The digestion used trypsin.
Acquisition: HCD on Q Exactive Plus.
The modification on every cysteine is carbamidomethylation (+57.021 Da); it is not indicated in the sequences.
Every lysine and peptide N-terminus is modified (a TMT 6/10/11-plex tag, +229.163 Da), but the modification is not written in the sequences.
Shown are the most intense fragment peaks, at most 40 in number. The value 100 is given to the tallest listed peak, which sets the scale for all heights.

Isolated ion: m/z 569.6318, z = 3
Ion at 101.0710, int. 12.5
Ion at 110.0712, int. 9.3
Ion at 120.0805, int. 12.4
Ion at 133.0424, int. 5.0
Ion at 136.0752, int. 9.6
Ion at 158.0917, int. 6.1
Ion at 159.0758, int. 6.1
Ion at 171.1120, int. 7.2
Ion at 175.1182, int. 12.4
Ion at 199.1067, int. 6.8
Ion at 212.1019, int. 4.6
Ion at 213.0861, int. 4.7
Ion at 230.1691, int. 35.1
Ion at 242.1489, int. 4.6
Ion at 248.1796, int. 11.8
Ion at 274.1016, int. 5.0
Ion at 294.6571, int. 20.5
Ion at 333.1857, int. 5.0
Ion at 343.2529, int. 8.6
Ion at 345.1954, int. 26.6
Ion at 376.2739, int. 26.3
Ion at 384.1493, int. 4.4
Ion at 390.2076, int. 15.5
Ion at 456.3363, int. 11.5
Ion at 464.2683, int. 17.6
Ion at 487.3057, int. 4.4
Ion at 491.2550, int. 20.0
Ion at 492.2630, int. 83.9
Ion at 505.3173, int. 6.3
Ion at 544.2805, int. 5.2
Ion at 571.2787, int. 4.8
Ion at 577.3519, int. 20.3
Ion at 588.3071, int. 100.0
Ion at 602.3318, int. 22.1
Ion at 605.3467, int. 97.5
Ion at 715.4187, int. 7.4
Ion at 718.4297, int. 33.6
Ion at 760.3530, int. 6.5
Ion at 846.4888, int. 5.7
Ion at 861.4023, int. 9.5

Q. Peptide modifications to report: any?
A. Nope.

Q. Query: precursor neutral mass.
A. By the relation M = (m/z − 1.00728) × 3, M is 1705.874 Da.

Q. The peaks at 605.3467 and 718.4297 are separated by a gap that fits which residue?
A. Observed 113.0830, residue mass 113.0841, matched to leucine or isoleucine (L/I).

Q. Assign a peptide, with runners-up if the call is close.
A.
1. DFIIQTGDPTGTGR, 0.99

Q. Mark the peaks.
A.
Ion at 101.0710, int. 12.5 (immonium Q)
Ion at 110.0712, int. 9.3 (?)
Ion at 120.0805, int. 12.4 (immonium F)
Ion at 133.0424, int. 5.0 (?)
Ion at 136.0752, int. 9.6 (?)
Ion at 158.0917, int. 6.1 (y1-NH3)
Ion at 159.0758, int. 6.1 (TG internal)
Ion at 171.1120, int. 7.2 (PT-CO internal)
Ion at 175.1182, int. 12.4 (y1)
Ion at 199.1067, int. 6.8 (PT internal)
Ion at 212.1019, int. 4.6 (?)
Ion at 213.0861, int. 4.7 (DP internal)
Ion at 230.1691, int. 35.1 (intact tag)
Ion at 242.1489, int. 4.6 (IQ internal)
Ion at 248.1796, int. 11.8 (?)
Ion at 274.1016, int. 5.0 (TGD internal)
Ion at 294.6571, int. 20.5 (y6 2+)
Ion at 333.1857, int. 5.0 (y3)
Ion at 343.2529, int. 8.6 (?)
Ion at 345.1954, int. 26.6 (b1)
Ion at 376.2739, int. 26.3 (?)
Ion at 384.1493, int. 4.4 (?)
Ion at 390.2076, int. 15.5 (y4)
Ion at 456.3363, int. 11.5 (?)
Ion at 464.2683, int. 17.6 (a2)
Ion at 487.3057, int. 4.4 (?)
Ion at 491.2550, int. 20.0 (y5)
Ion at 492.2630, int. 83.9 (b2)
Ion at 505.3173, int. 6.3 (?)
Ion at 544.2805, int. 5.2 (?)
Ion at 571.2787, int. 4.8 (y6-NH3)
Ion at 577.3519, int. 20.3 (a3)
Ion at 588.3071, int. 100.0 (y6)
Ion at 602.3318, int. 22.1 (?)
Ion at 605.3467, int. 97.5 (b3)
Ion at 715.4187, int. 7.4 (?)
Ion at 718.4297, int. 33.6 (b4)
Ion at 760.3530, int. 6.5 (y8)
Ion at 846.4888, int. 5.7 (b5)
Ion at 861.4023, int. 9.5 (y9)

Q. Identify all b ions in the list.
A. b1, b2, b3, b4 and b5.